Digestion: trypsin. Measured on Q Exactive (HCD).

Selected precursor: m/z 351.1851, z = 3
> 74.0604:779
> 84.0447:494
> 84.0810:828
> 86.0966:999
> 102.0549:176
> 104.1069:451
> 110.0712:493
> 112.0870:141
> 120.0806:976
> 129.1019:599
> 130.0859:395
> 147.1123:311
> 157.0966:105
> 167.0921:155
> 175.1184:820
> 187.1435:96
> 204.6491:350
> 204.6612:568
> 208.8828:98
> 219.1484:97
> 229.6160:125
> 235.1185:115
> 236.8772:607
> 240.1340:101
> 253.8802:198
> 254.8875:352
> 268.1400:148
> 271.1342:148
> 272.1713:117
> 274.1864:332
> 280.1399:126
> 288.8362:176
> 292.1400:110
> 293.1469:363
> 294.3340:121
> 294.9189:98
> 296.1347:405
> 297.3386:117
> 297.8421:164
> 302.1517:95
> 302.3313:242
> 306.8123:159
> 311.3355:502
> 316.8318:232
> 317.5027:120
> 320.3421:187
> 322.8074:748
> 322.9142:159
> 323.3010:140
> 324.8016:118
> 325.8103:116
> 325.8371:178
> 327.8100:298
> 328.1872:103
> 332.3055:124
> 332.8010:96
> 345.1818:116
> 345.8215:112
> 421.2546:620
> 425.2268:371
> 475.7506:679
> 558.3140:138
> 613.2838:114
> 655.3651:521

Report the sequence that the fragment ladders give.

Precursor neutral mass is 1050.533 Da (m/z 351.1851, charge state 3+).

With water plus a proton (19.018) as the starting point, the y ladder from the C-terminus reads:
y1 175.1184: +156.1006 = R
y2 274.1864: +99.0680 = V
y3 421.2546: +147.0682 = F
y4 558.3140: +137.0594 = H
y5 655.3651: +97.0511 = P
From the last y ion up to MH+: 396.18 = an unread stretch

These singly charged ions give only part of the sequence: [396.18]PHFVR.

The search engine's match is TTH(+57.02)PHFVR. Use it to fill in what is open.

Gap 396.18 -> TTH(+57.02) (396.176)
Calculated mass 1050.536 Da; observed 1050.533 Da.

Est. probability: 90%
Interpreted peaks: 74.06 [a1], 110.07 [immonium H], 112.09 [immonium R-NH3], 120.08 [immonium F], 175.12 [y1], 274.19 [y2], 317.50 [y7(3+)], 328.19 [y5(2+)], 345.18 [precursor-H2O(3+)], 421.25 [y3], 425.23 [y6(2+)], 475.75 [y7(2+)], 558.31 [y4], 613.28 [b5-H2O], 655.37 [y5]